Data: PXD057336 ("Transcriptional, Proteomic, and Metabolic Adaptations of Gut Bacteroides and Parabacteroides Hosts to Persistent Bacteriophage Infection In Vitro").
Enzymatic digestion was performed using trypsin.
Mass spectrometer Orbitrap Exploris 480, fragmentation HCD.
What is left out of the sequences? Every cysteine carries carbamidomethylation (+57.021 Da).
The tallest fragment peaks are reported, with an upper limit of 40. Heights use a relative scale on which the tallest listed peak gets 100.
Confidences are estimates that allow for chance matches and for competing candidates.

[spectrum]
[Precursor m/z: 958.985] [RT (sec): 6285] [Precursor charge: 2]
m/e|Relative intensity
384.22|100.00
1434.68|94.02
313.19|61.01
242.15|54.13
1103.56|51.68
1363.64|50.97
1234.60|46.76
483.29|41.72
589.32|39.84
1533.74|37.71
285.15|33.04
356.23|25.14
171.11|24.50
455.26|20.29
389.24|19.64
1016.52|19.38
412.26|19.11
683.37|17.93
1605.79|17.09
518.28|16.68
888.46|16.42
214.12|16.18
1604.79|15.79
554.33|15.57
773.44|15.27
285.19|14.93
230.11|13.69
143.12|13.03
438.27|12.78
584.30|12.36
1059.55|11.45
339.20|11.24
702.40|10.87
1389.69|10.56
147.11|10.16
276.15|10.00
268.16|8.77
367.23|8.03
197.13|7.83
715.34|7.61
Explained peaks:
143.12	a2
147.11	y1
171.11	b2
214.12	AAA internal
242.15	b3
276.15	y2
285.19	a4
313.19	b4
356.23	a5
384.22	b5
389.24	y3
483.29	b6
518.28	y4
554.33	b7
589.32	y5
683.37	b8
702.40	y6
773.44	y7
888.46	y8
1016.52	y9
1103.56	y10
1234.60	y11
1363.64	y12
1434.68	y13
1533.74	y14
1604.79	y15
1605.79	y15 M+1
First choice: AVAAAVAEMSQDAIAELEK - high
Mods: none | Formula: C81H137N21O30S | Share of listed intensity explained: 83% | Bonds covered: 17 of 18 | Source protein: Isoleucine--tRNA ligase (ileS, A0AAQ0RUA5) | Observed mass: 1915.955 Da